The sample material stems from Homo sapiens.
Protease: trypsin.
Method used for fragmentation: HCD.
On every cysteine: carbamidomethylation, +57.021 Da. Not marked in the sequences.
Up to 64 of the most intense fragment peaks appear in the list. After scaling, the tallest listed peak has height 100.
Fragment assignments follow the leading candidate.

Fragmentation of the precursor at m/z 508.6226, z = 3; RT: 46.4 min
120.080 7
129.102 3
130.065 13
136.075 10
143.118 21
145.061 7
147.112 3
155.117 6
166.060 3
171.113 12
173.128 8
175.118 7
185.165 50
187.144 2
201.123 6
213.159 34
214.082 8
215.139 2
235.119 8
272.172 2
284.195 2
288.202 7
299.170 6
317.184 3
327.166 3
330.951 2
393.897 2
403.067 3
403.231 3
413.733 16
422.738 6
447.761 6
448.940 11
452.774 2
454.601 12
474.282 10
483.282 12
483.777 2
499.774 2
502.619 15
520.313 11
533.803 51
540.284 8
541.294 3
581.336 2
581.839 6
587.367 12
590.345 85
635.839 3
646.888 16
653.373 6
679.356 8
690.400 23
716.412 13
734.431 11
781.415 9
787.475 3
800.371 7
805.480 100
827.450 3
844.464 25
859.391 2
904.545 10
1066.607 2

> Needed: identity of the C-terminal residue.
Lysine (K).

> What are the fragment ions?
147.112 y1; 403.231 y3; 540.284 y4; 653.373 y5; 447.761 y7²⁺; 483.282 y8²⁺; 1066.607 y9; 533.803 y9²⁺; 590.345 y10²⁺; 646.888 y11²⁺; 690.400 y12²⁺; 145.061 b2; 129.102 y1-H2O; 581.336 y10-H2O²⁺; 214.082 b3-H2O; 327.166 b4-H2O; 541.294 b6-H2O; 502.619 p-H2O³⁺

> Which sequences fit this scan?
GSSILTALQLHQQK (99%)

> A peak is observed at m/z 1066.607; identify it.
m/z 1066.607 is due to y9, that is, the last 9 residues (TALQLHQQK), charge 1+.

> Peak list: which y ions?
y1, y3, y4, y5, y7, y8, y9, y10, y11 and y12.

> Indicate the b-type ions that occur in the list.
b2.

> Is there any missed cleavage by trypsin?
Missed cleavages: none.